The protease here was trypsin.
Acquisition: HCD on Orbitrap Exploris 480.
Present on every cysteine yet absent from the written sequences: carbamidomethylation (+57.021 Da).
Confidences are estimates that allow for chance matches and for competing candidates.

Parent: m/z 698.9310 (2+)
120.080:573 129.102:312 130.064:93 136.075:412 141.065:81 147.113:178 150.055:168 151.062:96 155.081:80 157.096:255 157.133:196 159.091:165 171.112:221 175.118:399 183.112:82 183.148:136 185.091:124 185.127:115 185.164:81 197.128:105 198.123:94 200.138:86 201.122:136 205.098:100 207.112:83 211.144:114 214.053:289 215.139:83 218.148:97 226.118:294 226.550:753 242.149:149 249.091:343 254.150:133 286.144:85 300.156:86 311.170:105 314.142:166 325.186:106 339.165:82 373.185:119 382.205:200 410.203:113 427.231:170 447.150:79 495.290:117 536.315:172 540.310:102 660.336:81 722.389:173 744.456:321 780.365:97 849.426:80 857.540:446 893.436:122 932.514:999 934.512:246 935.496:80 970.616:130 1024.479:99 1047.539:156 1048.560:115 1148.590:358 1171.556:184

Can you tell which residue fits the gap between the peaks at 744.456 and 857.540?
The gap equals 113.084 and corresponds to leucine or isoleucine (L/I), which has a residue mass of 113.084.

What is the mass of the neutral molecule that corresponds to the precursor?
The neutral mass is 1395.847 Da, from (m/z − 1.00728) × 2.

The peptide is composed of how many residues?
Residue count: 15.

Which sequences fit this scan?
IGANAILGVSLAVAK (high); or LGANAILGVSLAVAK (very low)
Mass alone cannot separate the I and L versions.

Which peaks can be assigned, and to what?
129.102: y1-H2O, 147.113: y1, 171.112: b2, 200.138: y2-H2O, 201.122: y2-NH3, 218.148: y2, 242.149: b3, 339.165: b4-NH3, 410.203: b5-NH3, 427.231: b5, 540.310: b6, 744.456: y8, 857.540: y9, 970.616: y10